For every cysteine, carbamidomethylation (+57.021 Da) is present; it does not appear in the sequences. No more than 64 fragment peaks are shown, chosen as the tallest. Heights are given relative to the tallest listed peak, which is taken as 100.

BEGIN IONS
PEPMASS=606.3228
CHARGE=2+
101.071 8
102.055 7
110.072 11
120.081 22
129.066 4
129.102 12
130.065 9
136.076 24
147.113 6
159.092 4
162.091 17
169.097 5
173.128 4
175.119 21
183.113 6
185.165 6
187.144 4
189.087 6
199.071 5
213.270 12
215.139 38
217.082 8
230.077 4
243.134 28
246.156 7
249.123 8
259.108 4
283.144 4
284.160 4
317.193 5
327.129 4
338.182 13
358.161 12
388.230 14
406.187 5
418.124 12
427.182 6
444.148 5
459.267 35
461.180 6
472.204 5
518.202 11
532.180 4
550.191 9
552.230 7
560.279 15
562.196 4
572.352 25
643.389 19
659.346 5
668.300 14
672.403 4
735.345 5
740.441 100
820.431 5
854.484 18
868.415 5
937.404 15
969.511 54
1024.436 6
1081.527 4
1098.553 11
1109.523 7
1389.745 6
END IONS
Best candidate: IEDNPALAAAAR (99%)
Modifications: none
Chemical formula: C51H86N16O18
Precursor mass error: +0.4 ppm
Intensity explained: 54%
Bonds covered: 11 of 11
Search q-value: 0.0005
Precursor neutral mass: 1210.631 Da
Stretches of unproven order: none
Peak assignments: 102.055 is imm(E), 169.097 is int. PA, 175.119 is y1, 215.139 is a2, 230.077 is int. DN, 243.134 is b2, 246.156 is y2, 317.193 is y3, 327.129 is int. DNP, 358.161 is b3, 388.230 is y4, 459.267 is y5, 472.204 is b4, 552.230 is b5-17, 572.352 is y6, 643.389 is y7, 740.441 is y8, 854.484 is y9, 969.511 is y10, 1081.527 is y11-17, 1098.553 is y11

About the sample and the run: Sample organism: Nicotiana benthamiana. The sample: material: leaf; extract: streptavidin-enriched biotinylated proteins; treatment: biotin labelling; method: Q Exactive HF, top7; pooled peak list. Protease for the digest: trypsin. The peak lists were processed by MaxQuant, which moves fragments of known charge to their 1+ m/z.